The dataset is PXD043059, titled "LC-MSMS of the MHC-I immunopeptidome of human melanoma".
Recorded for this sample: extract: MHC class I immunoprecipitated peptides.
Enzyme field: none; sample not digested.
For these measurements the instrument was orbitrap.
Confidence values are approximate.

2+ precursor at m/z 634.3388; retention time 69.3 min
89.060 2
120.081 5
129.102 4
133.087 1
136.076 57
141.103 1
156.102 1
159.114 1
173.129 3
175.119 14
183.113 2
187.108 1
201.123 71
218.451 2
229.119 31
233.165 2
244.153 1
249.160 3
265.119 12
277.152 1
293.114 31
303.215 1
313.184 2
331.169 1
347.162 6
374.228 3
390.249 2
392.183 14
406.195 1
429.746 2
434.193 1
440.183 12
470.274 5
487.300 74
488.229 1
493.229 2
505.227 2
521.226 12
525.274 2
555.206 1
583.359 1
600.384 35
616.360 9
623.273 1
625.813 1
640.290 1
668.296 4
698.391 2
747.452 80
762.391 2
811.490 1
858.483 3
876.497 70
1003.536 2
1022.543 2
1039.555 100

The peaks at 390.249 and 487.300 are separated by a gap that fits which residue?
The peaks are 97.051 apart, matching proline (P) with residue mass 97.053.

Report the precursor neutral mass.
The m/z less the proton mass (1.00728), all multiplied by 2, is 1266.663 Da.

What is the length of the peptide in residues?
10 residues in total.

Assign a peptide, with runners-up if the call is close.
DIYEFLPSKR
Confidence: 99%

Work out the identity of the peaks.
y8 1039.56, y6 747.45, y4 487.30, a2 201.12, y7 876.50, Imm-Y 136.08, y5 600.38, int. YE 293.11, b2 229.12, y1 175.12, b3 392.18, b4 521.23, int. YEF 440.18, int. YE-CO 265.12, y4-NH3 470.27, Imm-F 120.08, b5 668.30, y7-H2O 858.48, y6++ 374.23, y7-H2O++ 429.75, a4 493.23, y3 390.25, y5-NH3 583.36, y2 303.22

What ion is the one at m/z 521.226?
m/z 521.226, ion b4, the first 4 residues (DIYE), charge 1+.

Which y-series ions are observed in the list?
y1, y2, y3, y4, y5, y6, y7 and y8.

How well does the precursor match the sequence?
With a calculated m/z of 634.3377, the error comes to +1.7 ppm.